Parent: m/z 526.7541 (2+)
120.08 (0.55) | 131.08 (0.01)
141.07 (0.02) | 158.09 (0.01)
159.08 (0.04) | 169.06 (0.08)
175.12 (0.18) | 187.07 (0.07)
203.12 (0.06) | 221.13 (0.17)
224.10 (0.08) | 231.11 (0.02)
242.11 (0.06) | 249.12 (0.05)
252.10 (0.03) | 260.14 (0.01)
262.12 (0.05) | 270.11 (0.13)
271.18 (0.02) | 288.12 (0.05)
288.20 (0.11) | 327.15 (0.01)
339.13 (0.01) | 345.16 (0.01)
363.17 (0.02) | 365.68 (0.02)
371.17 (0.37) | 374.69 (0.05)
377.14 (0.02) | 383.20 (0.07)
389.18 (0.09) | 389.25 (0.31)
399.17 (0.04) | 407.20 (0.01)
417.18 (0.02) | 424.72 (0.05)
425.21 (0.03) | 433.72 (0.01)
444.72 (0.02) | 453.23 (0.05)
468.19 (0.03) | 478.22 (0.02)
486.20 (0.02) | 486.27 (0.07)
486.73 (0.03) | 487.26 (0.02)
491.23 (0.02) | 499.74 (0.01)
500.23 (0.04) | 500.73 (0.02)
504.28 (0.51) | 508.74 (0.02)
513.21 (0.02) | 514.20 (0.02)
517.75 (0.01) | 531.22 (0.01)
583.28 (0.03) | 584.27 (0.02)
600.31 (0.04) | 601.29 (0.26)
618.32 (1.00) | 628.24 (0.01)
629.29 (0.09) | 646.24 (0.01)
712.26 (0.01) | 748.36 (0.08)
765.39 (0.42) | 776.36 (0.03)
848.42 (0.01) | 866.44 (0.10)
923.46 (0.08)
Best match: EGTFNDTLR
Posterior probability: 0.99
Modified residues: none; Chemical formula: C44H69N13O17; Calculated mass: 1051.4934 Da; Backbone bonds with an ion: 8 of 8; Measured neutral mass: 1051.494 Da
What each peak is:
120.08 → immonium F
158.09 → y1-NH3
159.08 → a2
169.06 → b2-H2O
175.12 → y1
187.07 → b2
221.13 → int(TF-CO)
231.11 → int(TF-H2O)
249.12 → int(TF)
262.12 → int(FN)
270.11 → b3-H2O
271.18 → y2-NH3
288.12 → b3
288.20 → y2
345.16 → int(TFN-H2O)
363.17 → int(TFN)
374.69 → y6-NH3++
377.14 → int(FND)
383.20 → y6++
389.25 → y3
417.18 → b4-H2O
424.72 → y7-H2O++
425.21 → y7-NH3++
433.72 → y7++
453.23 → y8-H2O++
486.27 → y4-H2O
504.28 → y4
517.75 → prec-H2O++
531.22 → b5-H2O
600.31 → y5-H2O
601.29 → y5-NH3
618.32 → y5
646.24 → b6-H2O
748.36 → y6-NH3
765.39 → y6
848.42 → y7-H2O
866.44 → y7
923.46 → y8

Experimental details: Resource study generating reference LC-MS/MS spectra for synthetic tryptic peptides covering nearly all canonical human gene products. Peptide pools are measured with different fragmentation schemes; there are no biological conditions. Recorded for this sample: run type: standard. Fragmentation technique: HCD. Material: synthetic peptides.